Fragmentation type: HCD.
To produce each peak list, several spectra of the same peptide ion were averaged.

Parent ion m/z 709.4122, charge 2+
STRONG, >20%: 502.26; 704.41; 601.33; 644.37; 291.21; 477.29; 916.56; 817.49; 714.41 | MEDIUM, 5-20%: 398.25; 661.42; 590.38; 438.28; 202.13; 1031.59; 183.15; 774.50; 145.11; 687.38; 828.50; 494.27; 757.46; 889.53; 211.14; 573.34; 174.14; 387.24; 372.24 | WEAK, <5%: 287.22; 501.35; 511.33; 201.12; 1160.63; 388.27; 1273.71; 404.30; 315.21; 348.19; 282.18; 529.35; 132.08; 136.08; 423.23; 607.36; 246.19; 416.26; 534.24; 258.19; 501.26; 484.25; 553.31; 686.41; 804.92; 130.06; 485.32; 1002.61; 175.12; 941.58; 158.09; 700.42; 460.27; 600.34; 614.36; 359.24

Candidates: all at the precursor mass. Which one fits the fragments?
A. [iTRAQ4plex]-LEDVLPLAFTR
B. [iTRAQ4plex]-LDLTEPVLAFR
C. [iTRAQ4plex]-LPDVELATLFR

Candidate A, [iTRAQ4plex]-LEDVLPLAFTR.

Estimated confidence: 0.99
Annotation:
145.11	whole tag
158.09	y1-NH3
175.12	y1
183.15	internal-LP-CO
211.14	internal-LP
258.19	b1
282.18	internal-PLA
359.24	a2
387.24	b2
423.23	y3
484.25	b3-H2O
494.27	y4
502.26	b3
573.34	a4
601.33	b4
607.36	y5
686.41	y6-H2O
687.38	y6-NH3
704.41	y6
714.41	b5
817.49	y7
916.56	y8
1031.59	y9
1160.63	y10